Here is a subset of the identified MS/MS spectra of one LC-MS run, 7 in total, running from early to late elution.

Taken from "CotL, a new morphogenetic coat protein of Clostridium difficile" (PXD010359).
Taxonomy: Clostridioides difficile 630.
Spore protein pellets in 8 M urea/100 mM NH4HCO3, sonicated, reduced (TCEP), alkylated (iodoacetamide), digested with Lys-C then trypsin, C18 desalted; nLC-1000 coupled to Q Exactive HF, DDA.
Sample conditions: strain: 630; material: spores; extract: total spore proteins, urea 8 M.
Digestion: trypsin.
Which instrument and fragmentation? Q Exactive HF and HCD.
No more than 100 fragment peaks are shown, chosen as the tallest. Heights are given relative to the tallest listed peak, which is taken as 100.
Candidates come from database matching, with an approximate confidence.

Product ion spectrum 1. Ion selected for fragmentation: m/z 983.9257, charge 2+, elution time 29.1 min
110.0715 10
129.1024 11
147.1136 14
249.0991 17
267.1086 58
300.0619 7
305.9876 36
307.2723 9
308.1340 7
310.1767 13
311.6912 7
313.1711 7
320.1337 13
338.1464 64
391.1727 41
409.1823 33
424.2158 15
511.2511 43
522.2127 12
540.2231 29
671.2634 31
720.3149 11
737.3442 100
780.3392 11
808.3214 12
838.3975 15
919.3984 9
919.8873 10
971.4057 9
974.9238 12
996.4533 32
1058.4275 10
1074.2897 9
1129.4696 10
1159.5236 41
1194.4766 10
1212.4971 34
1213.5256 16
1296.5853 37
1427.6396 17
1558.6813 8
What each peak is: {"y1 +K": 147.1136, "y2 +Y": 310.1767, "y3 +N": 424.2158, "y4 +S": 511.2511, "y6 +PE": 737.3442, "y7 +T": 838.3975, "y9 +SA": 996.4533, "y10 +Y": 1159.5236, "y11 +H": 1296.5853, "y12 +M": 1427.6396, "y13 +M": 1558.6813, "y16 2+ +HAA": 919.3984, "b2 +EH": 267.1086, "b3 +A": 338.1464, "b4 +A": 409.1823, "b5 +M": 540.2231, "b6 +M": 671.2634, "b7 +H": 808.3214, "b9 +YS": 1058.4275, "b10 +A": 1129.4696, "y1-H2O": 129.1024, "y6-NH3": 720.3149, "b2-H2O": 249.0991, "b3-H2O": 320.1337, "b4-H2O": 391.1727, "b5-H2O": 522.2127, "b11-H2O": 1212.4971, "precursor-H2O 2+": 974.9238, "imm(H)": 110.0715}
Interpretation: EHAAMMHYSATPESNYK (prob. 99%)

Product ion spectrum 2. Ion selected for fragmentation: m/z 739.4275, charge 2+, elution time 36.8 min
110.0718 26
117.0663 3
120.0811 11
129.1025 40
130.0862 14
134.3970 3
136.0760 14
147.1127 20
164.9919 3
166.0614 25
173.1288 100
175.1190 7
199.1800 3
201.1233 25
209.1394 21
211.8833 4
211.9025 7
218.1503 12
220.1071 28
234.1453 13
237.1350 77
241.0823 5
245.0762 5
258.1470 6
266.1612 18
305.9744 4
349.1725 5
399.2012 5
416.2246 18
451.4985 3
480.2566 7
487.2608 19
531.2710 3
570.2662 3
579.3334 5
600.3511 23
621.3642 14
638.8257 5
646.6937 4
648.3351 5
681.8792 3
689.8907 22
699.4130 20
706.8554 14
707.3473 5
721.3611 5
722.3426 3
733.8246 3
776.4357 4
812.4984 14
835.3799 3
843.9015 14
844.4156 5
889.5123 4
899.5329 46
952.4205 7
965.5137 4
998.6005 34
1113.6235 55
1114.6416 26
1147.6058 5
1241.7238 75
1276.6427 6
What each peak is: {"y1 +R": 175.1190, "y4 +PGS": 416.2246, "y5 +A": 487.2608, "y6 +I": 600.3511, "y7 +V": 699.4130, "y8 +L": 812.4984, "y9 +S": 899.5329, "y10 +V": 998.6005, "y11 +D": 1113.6235, "y12 +K": 1241.7238, "y12 2+": 621.3642, "y13 2+ +H": 689.8907, "b2 +VH": 237.1350, "b4 +KD": 480.2566, "y4-NH3": 399.2012, "a2": 209.1394, "int(SL-CO)": 173.1288, "int(SL)": 201.1233, "int(HK)": 266.1612, "imm(H)": 110.0718}
Interpretation: VHKDVSLVIAPGSR (prob. 99%)

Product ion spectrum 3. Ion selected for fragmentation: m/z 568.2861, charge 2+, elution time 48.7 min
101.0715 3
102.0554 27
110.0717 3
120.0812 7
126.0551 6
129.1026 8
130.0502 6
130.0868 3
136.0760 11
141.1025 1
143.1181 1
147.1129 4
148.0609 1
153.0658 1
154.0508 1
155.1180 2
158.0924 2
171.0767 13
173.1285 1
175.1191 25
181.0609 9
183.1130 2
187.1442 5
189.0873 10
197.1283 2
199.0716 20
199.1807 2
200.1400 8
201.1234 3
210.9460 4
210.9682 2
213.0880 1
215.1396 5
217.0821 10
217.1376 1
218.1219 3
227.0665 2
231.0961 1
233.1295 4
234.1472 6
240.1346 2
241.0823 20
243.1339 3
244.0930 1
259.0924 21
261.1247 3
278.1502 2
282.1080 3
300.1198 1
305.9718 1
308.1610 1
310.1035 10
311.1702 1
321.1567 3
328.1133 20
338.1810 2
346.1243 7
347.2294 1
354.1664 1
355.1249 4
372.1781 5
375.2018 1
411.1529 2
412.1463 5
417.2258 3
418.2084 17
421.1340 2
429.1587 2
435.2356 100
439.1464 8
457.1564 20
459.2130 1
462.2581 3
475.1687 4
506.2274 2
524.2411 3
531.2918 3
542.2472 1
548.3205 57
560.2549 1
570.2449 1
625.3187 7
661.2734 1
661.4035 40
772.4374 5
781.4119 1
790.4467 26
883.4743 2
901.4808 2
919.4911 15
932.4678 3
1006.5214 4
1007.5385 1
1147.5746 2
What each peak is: {"y1 +R": 175.1191, "y2 +Y": 338.1810, "y3 +P": 435.2356, "y4 +I": 548.3205, "y5 +I": 661.4035, "y6 +E": 790.4467, "y7 +E": 919.4911, "y8 +S": 1006.5214, "b2 +ES": 217.0821, "b3 +E": 346.1243, "b4 +E": 475.1687, "y1-NH3": 158.0924, "y2-NH3": 321.1567, "y3-H2O": 417.2258, "y3-NH3": 418.2084, "y4-NH3": 531.2918, "y6-H2O": 772.4374, "y7-H2O": 901.4808, "b2-H2O": 199.0716, "b3-H2O": 328.1133, "b4-H2O": 457.1564, "b5-H2O": 570.2449, "a1": 102.0554, "a2": 189.0873, "int(EI-CO)": 215.1396, "int(EE-CO)": 231.0961, "int(PY-CO)": 233.1295, "int(EE-H2O)": 241.0823, "int(EI)": 243.1339, "int(EE)": 259.0924, "int(PY)": 261.1247, "int(EEI-H2O)": 354.1664, "int(EEI)": 372.1781, "imm(Y)": 136.0760}
Interpretation: ESEEIIPYR (prob. 99%)

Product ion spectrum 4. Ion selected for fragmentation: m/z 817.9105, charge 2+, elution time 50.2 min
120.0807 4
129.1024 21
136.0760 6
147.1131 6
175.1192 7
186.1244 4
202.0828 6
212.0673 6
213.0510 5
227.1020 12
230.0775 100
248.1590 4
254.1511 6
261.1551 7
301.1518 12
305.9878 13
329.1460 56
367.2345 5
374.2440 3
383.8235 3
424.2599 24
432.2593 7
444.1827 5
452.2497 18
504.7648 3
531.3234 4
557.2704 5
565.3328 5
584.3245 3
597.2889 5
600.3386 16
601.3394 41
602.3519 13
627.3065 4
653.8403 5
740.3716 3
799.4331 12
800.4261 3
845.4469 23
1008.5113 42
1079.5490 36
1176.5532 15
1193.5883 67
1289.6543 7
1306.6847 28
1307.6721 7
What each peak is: {"y1 +R": 175.1192, "y3 +KE": 432.2593, "y4 +V": 531.3234, "y5 +A": 602.3519, "y7 +NE": 845.4469, "y8 +Y": 1008.5113, "y8 2+": 504.7648, "y9 +A": 1079.5490, "y10 +N": 1193.5883, "y10 2+": 597.2889, "y11 +L": 1306.6847, "y11 2+": 653.8403, "b2 +DN": 230.0775, "b3 +V": 329.1460, "b6 +LNA": 627.3065, "y10-NH3": 1176.5532, "y11-NH3": 1289.6543, "b2-H2O": 212.0673, "b2-NH3": 213.0510, "a2": 202.0828, "a3": 301.1518, "imm(Y)": 136.0760}
Interpretation: DNVLNAYNEAVKER (prob. 99%)

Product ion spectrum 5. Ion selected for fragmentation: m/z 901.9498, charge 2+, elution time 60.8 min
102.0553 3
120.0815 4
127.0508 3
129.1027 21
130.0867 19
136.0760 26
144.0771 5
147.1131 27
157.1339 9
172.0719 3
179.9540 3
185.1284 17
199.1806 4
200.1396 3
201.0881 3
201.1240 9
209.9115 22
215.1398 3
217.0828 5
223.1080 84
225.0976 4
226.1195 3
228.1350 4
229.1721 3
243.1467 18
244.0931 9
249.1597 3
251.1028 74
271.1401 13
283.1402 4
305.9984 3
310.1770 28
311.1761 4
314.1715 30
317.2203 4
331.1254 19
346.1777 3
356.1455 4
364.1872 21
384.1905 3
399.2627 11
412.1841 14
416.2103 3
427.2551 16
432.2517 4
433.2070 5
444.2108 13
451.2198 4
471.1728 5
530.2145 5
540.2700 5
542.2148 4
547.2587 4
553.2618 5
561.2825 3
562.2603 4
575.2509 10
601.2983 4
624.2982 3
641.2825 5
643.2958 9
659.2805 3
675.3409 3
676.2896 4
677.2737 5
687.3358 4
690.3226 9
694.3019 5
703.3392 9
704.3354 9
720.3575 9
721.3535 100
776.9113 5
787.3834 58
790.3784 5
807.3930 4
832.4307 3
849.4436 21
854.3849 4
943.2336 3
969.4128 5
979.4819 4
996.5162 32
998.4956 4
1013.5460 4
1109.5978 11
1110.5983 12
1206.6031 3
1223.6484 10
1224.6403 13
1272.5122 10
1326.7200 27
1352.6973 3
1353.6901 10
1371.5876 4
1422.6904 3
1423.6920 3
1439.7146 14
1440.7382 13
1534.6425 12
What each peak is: {"y1 +K": 147.1131, "y2 +Y": 310.1770, "y4 +NE": 553.2618, "y5 +A": 624.2982, "y6 +P": 721.3535, "y7 +K": 849.4436, "y8 +F": 996.5162, "y9 +I": 1109.5978, "y10 +N": 1223.6484, "y11 +E": 1352.6973, "y12 +S": 1439.7146, "y12 2+": 720.3575, "y13 2+ +L": 776.9113, "b2 +SY": 251.1028, "b3 +L": 364.1872, "b4 +S": 451.2198, "b6 +EN": 694.3019, "b7 +I": 807.3930, "y1-H2O": 129.1027, "y1-NH3": 130.0867, "y6-H2O": 703.3392, "y6-NH3": 704.3354, "y7-NH3": 832.4307, "y8-NH3": 979.4819, "y10-NH3": 1206.6031, "y12-NH3": 1422.6904, "b3-H2O": 346.1777, "b4-H2O": 433.2070, "b5-H2O": 562.2603, "b6-H2O": 676.2896, "b6-NH3": 677.2737, "a2": 223.1080, "int(NI-CO)": 200.1396, "int(LS)": 201.1240, "int(SE)": 217.0828, "int(NI)": 228.1350, "int(EN)": 244.0931, "int(PAN)": 283.1402, "int(SEN)": 331.1254, "int(PANE)": 412.1841, "int(LSEN)": 444.2108, "int(PANEY)": 575.2509, "imm(E)": 102.0553, "imm(F)": 120.0815, "imm(Y)": 136.0760, "y9 13C": 1110.5983, "y12-NH3 13C": 1423.6920}
Interpretation: SYLSENIFKPANEYK (prob. 99%)

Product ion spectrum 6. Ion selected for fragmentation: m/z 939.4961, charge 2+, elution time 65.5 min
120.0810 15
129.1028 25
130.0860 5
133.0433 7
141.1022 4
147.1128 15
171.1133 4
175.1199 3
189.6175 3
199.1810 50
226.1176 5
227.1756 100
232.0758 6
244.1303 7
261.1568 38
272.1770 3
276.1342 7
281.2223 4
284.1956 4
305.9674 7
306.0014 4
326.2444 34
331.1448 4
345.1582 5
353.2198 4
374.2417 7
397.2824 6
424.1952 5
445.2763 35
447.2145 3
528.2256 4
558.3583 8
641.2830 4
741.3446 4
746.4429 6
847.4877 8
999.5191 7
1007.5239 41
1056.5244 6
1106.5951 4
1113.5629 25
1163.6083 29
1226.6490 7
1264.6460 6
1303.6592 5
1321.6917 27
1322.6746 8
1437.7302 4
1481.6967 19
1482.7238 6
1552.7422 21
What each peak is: {"y1 +K": 147.1128, "y2 +N": 261.1568, "y3 +I": 374.2417, "y4 +A": 445.2763, "y5 +I": 558.3583, "y7 +ST": 746.4429, "y8 +T": 847.4877, "y9 +C(+57.02)": 1007.5239, "y10 +V": 1106.5951, "y11 +G": 1163.6083, "y12 +T": 1264.6460, "y13 +G": 1321.6917, "y14 +C(+57.02)": 1481.6967, "y14 2+": 741.3446, "y15 +A": 1552.7422, "b2 +IL": 227.1756, "b3 +V": 326.2444, "b4 +A": 397.2824, "y1-H2O": 129.1028, "y1-NH3": 130.0860, "y2-NH3": 244.1303, "y13-H2O": 1303.6592, "a2": 199.1810, "int(VA)": 171.1133, "int(AC(+57.02))": 232.0758, "int(LVA)": 284.1956, "int(VAC(+57.02))": 331.1448, "imm(C(cam))": 133.0433}
Interpretation: ILVAC(+57.02)GTGVC(+57.02)TSTIAINK (prob. 99%)

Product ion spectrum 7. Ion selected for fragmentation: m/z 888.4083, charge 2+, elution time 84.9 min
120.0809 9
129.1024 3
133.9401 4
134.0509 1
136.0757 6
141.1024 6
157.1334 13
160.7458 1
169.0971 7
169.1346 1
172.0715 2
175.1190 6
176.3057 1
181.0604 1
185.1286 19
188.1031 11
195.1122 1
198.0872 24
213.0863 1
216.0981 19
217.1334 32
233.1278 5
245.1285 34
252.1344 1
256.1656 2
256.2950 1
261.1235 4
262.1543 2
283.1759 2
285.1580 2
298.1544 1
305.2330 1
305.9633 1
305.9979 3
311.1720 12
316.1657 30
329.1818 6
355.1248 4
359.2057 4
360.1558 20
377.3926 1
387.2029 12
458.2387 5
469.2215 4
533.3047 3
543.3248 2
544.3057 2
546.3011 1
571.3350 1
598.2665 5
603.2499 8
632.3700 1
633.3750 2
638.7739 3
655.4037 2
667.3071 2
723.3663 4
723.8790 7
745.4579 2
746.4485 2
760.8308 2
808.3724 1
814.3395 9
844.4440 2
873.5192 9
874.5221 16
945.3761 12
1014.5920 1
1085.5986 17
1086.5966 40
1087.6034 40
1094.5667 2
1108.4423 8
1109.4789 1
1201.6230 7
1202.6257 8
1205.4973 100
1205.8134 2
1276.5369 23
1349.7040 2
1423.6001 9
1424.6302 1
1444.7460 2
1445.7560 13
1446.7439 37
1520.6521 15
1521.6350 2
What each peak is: {"y1 +R": 175.1190, "y3 +MY": 469.2215, "y4 +E": 598.2665, "y6 +SE": 814.3395, "y7 +M": 945.3761, "y8 +Y": 1108.4423, "y9 +P": 1205.4973, "y9 2+": 603.2499, "y10 +A": 1276.5369, "y10 2+": 638.7739, "y11 +F": 1423.6001, "y12 +P": 1520.6521, "y12 2+": 760.8308, "b2 +AI": 185.1286, "b3 +A": 256.1656, "a2": 157.1334, "int(APF)": 316.1657, "int(APFA)": 387.2029, "imm(F)": 120.0809, "imm(Y)": 136.0757}
Interpretation: AIAPFAPYMSEEMYR (prob. 99%)